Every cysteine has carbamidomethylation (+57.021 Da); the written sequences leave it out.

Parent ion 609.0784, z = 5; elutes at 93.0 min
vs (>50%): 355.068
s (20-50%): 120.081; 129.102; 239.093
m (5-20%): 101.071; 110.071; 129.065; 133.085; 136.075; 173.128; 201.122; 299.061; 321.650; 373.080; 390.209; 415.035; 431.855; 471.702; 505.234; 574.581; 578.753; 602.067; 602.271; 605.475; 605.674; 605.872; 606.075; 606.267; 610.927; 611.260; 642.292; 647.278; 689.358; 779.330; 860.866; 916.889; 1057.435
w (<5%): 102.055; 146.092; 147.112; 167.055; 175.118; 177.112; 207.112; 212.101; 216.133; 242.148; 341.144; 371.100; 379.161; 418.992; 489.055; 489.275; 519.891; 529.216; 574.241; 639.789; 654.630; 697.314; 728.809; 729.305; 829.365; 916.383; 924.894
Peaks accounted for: 175.118 y(1); 390.209 y(3); 505.234 y(4); 642.292 y(5); 321.650 y(5)^2+; 379.161 y(6)^2+; 471.702 y(8)^2+; 529.216 y(9)^2+; 578.753 y(10)^2+; 647.278 y(11)^2+; 431.855 y(11)^3+; 728.809 y(12)^2+; 779.330 y(13)^2+; 519.891 y(13)^3+; 860.866 y(14)^2+; 924.894 y(15)^2+; 654.630 y(16)^3+; 574.241 b(5); 916.383 y(15)-NH3^2+; 341.144 b(3)-NH3; 829.365 b(8)-NH3; 101.071 a(1); 605.475 parent-H2O^5+; 605.674 parent-NH3^5+; 102.055 imm(E); 110.071 imm(H); 120.081 imm(F); 136.075 imm(Y); 605.872 parent-NH3^5+ M+1; 606.075 parent-NH3^5+ M+2; 729.305 y(12)^2+ M+1; 916.889 y(15)-NH3^2+ M+1
Best match: QQTESKGSFSIQYTYHVDANDHDQSR [very strong, 99%]
Mods: none
Share of listed intensity explained: 43%
Protein: Semenogelin-1 (SEMG1, P04279)
Organism: Homo sapiens
Order taken from the database: Q1-S5, K6-S10, A19-N20, Q24-S25

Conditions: organism=Homo sapiens. Recorded for this sample: material: ejaculated spermatozoa. The peptides come from proteins digested with trypsin. Peptide fragmentation: HCD.